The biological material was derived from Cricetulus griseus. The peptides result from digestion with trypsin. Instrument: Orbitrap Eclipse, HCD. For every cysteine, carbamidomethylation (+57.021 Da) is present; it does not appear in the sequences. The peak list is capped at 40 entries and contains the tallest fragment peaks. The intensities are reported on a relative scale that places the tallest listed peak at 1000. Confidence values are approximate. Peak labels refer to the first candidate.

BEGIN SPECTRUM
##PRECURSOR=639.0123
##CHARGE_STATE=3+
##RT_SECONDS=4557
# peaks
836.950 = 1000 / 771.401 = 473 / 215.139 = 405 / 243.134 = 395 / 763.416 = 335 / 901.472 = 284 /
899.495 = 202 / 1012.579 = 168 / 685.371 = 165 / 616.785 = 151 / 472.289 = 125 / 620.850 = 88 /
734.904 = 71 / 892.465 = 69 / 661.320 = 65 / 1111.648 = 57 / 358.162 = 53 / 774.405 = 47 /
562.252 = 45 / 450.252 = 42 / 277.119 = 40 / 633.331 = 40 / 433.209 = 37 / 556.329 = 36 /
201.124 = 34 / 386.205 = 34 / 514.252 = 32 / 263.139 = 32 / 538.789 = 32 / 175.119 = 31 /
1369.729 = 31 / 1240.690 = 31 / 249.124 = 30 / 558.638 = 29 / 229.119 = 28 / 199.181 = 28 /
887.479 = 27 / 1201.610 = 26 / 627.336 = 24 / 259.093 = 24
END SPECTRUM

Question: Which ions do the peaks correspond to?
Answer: 175.119 = y1 +R; 472.289 = y4 +SLP; 771.401 = y7 +PSD; 386.205 = y7²⁺; 899.495 = y8 +K; 450.252 = y8²⁺; 1012.579 = y9 +I; 1111.648 = y10 +V; 556.329 = y10²⁺; 1240.690 = y11 +E; 620.850 = y11²⁺; 1369.729 = y12 +E; 685.371 = y12²⁺; 734.904 = y13²⁺ +V; 763.416 = y14²⁺ +G; 836.950 = y15²⁺ +F; 901.472 = y16²⁺ +E; 243.134 = b2 +IE; 892.465 = y16-H2O²⁺; 215.139 = a2; 633.331 = prec-NH3³⁺; 201.124 = SL internal; 229.119 = VE internal; 249.124 = EF-CO internal; 259.093 = EE internal; 277.119 = EF internal; 358.162 = VEE internal; 433.209 = EFGV internal

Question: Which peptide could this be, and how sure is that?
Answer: IEFGVEEVIKPSDSLPR (confidence 99%)

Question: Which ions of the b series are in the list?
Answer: b2.